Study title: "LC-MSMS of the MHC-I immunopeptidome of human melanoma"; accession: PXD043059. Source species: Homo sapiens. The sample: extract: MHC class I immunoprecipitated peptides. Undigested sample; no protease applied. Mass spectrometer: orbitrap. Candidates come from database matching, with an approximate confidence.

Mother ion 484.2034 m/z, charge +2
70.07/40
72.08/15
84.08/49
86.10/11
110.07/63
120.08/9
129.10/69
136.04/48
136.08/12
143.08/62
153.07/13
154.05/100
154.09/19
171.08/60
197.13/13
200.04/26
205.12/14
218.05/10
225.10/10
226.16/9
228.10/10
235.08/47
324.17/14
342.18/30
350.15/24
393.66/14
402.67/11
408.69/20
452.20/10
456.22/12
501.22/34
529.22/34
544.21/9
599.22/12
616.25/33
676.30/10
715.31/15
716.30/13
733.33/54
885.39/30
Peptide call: SM(+15.99)GGYNHSV
Certainty: 99%
Modified residues: oxidation on M2
Formula: C39H58N12O15S
Calculated mass: 966.3865 Da
Error: +5.9 ppm
Intensity explained: 35%
Bonds covered: 5 of 8
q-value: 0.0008
Peak assignments:
72.08,imm(V)
110.07,imm(H)
136.08,imm(Y)
171.08,b2-CH4SO
205.12,y2
228.10,b3-CH4SO
235.08,b2
324.17,y3-H2O
342.18,y3
452.20,precursor-CH4SO^2+
456.22,y4
676.30,y6
715.31,y7-H2O
716.30,y7-NH3
733.33,y7